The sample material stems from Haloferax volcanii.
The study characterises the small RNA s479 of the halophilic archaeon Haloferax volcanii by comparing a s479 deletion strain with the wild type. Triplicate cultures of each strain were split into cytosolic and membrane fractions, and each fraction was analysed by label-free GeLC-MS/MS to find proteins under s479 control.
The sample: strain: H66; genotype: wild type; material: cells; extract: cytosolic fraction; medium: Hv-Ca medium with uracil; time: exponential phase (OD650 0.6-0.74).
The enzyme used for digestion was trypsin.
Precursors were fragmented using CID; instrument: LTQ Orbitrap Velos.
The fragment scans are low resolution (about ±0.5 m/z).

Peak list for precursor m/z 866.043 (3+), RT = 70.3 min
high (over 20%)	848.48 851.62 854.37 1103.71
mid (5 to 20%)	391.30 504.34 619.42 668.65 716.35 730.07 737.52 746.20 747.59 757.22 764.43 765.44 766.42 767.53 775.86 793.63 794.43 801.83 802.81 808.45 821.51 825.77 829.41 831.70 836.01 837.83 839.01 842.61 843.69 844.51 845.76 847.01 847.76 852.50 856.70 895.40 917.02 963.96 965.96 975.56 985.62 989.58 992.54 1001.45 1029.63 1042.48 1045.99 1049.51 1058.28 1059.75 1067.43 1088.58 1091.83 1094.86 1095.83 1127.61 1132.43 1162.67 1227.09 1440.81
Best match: QYVPYIDINDSDDYEFDNTNR
Estimated probability: 90%
Other candidates: n/a
Mods: none; Formula: C113H158N28O43; Monoisotopic mass: 2595.1038 Da; Bond coverage: 8 of 20; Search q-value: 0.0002; Protein match: 2-ketoglutarate ferredoxin oxidoreductase subunit beta (G3A49_09720, A0A6C0UZH6); Position in protein: 221-241; Neutral mass: 2595.107 Da
Interpreted peaks:
504.34: y_4
619.42: y_5
766.42: y_6
895.40: y_7
746.20: y_12 2+
802.81: y_13 2+
917.02: y_15 2+
1103.71: y_18 2+
391.30: b_3
764.43: b_6
992.54: b_8
851.62: b_14 2+
989.58: b_16 2+
1045.99: y_17-H2O 2+
975.56: b_8-NH3
1088.58: b_9-H2O
842.61: b_14-H2O 2+